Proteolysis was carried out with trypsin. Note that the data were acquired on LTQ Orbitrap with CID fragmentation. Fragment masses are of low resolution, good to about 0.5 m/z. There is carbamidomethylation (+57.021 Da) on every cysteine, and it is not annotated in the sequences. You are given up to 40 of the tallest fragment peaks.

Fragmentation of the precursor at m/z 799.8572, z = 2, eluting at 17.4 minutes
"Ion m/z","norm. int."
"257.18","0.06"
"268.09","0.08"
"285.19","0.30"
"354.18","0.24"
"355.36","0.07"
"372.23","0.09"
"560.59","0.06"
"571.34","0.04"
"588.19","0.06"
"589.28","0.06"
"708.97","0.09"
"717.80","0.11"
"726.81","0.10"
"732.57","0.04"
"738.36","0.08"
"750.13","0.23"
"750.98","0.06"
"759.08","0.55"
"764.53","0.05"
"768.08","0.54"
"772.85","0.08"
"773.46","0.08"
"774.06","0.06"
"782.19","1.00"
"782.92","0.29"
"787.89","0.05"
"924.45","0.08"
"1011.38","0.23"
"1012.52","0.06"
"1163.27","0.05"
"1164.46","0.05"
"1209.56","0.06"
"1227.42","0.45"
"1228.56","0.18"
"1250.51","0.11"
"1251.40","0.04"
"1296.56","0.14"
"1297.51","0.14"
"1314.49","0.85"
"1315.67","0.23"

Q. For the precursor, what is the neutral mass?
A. (m/z − 1.00728) × 2 = 1597.700 Da.

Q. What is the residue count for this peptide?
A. Residue count: 14.

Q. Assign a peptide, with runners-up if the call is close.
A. FHSSESGEEM[+15.9949]TTLK (very strong, 99%)

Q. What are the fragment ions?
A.
257.18  a2
268.09  b2-NH3
285.19  b2
354.18  b3-H2O
355.36  b3-H2O 13C
372.23  b3
588.19  b5
726.81  b13++ or y13++
738.36  y6
924.45  y8
1011.38  y9
1012.52  y9 13C
1209.56  y11-H2O
1227.42  y11
1228.56  y11 13C
1296.56  y12-H2O
1297.51  y12-NH3
1314.49  y12
1315.67  y12 13C